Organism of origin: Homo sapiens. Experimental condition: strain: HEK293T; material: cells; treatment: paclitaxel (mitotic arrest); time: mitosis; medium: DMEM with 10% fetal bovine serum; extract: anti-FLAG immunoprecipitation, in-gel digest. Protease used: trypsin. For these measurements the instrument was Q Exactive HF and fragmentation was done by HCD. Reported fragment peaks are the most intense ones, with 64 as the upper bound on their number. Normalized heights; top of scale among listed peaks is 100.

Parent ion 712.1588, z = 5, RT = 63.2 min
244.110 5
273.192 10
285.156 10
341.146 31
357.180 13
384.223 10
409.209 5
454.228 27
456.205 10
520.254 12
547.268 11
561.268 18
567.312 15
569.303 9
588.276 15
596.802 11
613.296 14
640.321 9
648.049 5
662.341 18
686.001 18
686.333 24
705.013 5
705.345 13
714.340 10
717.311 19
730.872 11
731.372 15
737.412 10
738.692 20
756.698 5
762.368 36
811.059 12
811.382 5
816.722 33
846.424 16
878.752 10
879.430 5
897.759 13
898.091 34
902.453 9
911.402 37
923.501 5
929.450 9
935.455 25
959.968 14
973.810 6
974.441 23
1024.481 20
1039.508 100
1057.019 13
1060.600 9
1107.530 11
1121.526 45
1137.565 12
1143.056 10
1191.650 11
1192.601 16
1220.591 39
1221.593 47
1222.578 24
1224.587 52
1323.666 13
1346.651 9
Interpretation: VSPNELILGWYATGHDITEHSVLIH[Carbamidomethyl]EYYSR
P(correct): 85%
Other candidates: something else (prob. 15%)
Chemical formula: C162H238N42O49; Calculated monoisotopic mass: 3555.7423 Da; Explained intensity: 53%; Bond coverage: 18 of 29; Organism: Homo sapiens; Precursor neutral mass: 3555.758 Da; Order taken from the database: V1-L6, I17-E19, S21-V22, Y27-R30
Labelled peaks:
588.28 y4
717.31 y5 +E
911.40 y6 +H[Carbamidomethyl]
456.21 y6 2+
1024.48 y7 +I
1137.57 y8 +L
1323.67 y10 +SV
662.34 y10 2+
730.87 y11 2+ +H
902.45 y14 2+ +ITE
959.97 y15 2+ +D
686.00 y16 3+ +H
1057.02 y17 2+ +G
705.01 y17 3+
1107.53 y18 2+ +T
738.69 y18 3+
1143.06 y19 2+ +A
762.37 y19 3+
1224.59 y20 2+ +Y
816.72 y20 3+
878.75 y21 3+ +W
897.76 y22 3+ +G
935.46 y23 3+ +L
640.32 b6
923.50 b9 +ILG
341.15 internal-PNE
454.23 internal-PNEL
520.25 internal-LGWY
567.31 internal-PNELI
686.33 y16 3+ isotope
731.37 y11 2+ isotope
898.09 y22 3+ isotope